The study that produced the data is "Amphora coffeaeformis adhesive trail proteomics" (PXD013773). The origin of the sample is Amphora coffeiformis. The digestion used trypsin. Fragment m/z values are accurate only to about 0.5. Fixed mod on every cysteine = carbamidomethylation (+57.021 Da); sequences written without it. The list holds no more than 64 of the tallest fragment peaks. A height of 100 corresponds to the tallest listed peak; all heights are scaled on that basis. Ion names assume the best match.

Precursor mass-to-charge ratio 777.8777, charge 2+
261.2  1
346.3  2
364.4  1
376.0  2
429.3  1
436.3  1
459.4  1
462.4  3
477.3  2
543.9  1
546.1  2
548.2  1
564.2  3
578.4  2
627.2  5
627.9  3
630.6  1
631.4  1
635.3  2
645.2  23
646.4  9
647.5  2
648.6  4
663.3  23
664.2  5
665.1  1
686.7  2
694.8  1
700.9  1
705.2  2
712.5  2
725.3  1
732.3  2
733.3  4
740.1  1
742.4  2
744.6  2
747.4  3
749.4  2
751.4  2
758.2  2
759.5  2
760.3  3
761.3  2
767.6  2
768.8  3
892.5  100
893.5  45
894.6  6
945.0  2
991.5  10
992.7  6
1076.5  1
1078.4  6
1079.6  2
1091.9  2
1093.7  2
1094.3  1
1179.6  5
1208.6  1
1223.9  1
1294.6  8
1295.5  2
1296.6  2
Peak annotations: y3 at 462.4, b4 at 477.3, b5-H2O at 546.1, b5 at 564.2, b6-H2O at 645.2, b6 at 663.3, b6 iso1 at 664.2, a7 at 732.3, b7 at 760.3, b7 iso1 at 761.3, precursor-H2O++ at 768.8, y7 at 892.5, y7 iso1 at 893.5, y8 at 991.5, y8 iso1 at 992.7, y9 at 1078.4, y9 iso1 at 1079.6, y10 at 1179.6, y11 at 1294.6, y11 iso1 at 1295.5
Proposed peptides:
1. IFDTSVPFGEWEK | confident
Mods: none
Formula: C74H103N15O22
Calculated monoisotopic mass: 1553.7402 Da
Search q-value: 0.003
From protein: VWFD domain-containing protein (A0A516EZ43)
Position in protein: 62-74
Precursor neutral mass: 1553.741 Da